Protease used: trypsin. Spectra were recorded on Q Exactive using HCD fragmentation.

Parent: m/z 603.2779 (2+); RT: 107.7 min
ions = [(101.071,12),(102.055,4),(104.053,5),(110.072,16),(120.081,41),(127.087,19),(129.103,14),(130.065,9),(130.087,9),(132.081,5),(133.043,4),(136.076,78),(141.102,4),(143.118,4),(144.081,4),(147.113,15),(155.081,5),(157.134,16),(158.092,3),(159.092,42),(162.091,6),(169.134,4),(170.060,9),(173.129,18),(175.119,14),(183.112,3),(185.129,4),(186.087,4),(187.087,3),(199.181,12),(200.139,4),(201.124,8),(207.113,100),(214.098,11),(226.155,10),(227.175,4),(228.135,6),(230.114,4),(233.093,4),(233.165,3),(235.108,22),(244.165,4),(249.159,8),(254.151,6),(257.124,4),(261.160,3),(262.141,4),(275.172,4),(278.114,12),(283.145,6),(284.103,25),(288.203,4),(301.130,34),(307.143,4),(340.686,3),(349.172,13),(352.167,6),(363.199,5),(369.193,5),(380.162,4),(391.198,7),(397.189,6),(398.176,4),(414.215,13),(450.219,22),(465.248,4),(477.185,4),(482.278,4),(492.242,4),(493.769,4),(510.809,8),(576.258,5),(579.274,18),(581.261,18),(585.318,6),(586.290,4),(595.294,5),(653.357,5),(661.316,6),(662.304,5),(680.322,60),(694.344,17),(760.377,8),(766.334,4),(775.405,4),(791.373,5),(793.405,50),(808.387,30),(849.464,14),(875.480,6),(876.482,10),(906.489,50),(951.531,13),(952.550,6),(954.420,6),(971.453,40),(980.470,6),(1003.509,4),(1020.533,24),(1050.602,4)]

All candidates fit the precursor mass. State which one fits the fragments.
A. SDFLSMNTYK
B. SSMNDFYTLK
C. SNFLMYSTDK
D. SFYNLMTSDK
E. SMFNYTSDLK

D - SFYNLMTSDK. Tally of matched b and y ions: 2 for A, 1 for B, 4 for C, 10 for D and 1 for E.

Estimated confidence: firm
What each peak is: immonium M at 104.053, immonium F at 120.081, y1-H2O at 129.103, y1-NH3 at 130.087, immonium Y at 136.076, y1 at 147.113, a2 at 207.113, b2 at 235.108, y2 at 262.141, y3 at 349.172, b3-H2O at 380.162, int YNL at 391.198, b3 at 398.176, y4 at 450.219, y5 at 581.261, y6 at 694.344, y7 at 808.387, y8-NH3 at 954.420, y8 at 971.453